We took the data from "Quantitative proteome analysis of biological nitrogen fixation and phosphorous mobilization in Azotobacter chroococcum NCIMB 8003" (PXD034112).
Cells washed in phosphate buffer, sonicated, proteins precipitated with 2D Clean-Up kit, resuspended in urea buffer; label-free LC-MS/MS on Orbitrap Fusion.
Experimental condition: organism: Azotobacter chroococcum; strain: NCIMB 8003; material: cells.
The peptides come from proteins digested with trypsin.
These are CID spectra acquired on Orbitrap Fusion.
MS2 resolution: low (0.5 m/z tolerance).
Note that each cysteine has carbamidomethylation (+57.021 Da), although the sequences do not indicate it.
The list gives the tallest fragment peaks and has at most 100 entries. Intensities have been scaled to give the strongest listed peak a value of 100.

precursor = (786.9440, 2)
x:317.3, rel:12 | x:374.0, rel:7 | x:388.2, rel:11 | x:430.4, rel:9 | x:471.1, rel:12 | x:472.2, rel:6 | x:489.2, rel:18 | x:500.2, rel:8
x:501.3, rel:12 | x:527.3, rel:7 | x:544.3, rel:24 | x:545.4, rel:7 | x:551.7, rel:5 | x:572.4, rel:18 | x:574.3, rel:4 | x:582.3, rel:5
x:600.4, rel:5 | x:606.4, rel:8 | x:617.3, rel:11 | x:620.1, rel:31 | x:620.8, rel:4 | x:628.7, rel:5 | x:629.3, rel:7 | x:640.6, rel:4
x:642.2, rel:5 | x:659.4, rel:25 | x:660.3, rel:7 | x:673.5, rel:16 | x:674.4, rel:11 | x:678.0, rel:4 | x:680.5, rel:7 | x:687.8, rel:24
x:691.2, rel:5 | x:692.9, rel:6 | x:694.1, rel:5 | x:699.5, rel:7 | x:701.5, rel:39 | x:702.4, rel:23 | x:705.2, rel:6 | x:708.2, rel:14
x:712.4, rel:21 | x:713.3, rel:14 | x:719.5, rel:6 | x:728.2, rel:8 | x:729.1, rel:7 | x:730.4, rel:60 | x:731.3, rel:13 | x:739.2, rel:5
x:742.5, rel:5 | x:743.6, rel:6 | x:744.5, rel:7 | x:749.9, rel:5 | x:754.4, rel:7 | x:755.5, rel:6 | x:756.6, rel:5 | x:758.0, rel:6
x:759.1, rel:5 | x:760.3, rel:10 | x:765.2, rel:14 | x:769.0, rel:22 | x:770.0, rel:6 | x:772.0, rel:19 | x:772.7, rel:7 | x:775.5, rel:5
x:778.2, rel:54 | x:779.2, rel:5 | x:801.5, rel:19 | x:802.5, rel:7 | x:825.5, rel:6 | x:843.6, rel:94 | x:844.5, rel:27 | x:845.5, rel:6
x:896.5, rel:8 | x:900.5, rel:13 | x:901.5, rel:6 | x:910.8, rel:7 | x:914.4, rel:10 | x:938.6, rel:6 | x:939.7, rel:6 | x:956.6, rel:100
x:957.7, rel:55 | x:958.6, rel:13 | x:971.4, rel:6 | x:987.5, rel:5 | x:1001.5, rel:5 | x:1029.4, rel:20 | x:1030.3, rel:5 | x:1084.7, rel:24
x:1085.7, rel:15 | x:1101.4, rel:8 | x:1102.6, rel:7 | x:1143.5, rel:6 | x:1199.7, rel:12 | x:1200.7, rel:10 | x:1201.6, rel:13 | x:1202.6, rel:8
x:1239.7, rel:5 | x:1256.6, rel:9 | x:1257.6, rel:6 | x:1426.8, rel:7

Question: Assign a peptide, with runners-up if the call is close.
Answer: TGNTDKLGLENIGLK (confidence 99%)

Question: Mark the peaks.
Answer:
mz,ion
317.3,y3
430.4,y4
471.1,b5-H2O
489.2,b5
527.3,y5-NH3
544.3,y5
545.4,y5 isotope
572.4,b11 2+
617.3,b6
673.5,y6
708.2,y13 2+
712.4,b7-H2O
730.4,b7
731.3,b7 isotope
778.2,p-H2O 2+
825.5,y8-H2O
843.6,y8
844.5,y8 isotope
900.5,b9
901.5,b9 isotope
938.6,y9-H2O
956.6,y9
957.7,y9 isotope
1001.5,a10
1084.7,y10
1085.7,y10 isotope
1143.5,b11
1199.7,y11
1200.7,y11 isotope
1239.7,b12-NH3
1256.6,b12
1257.6,b12 isotope
1426.8,b14

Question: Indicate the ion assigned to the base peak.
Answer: Ion y9 is the peak at m/z 956.6: the last 9 residues (LGLENIGLK), charge 1+.

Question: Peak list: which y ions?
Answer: y3, y4, y5, y6, y8, y9, y10, y11 and y13.

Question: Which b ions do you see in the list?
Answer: b5, b6, b7, b9, b11, b12 and b14.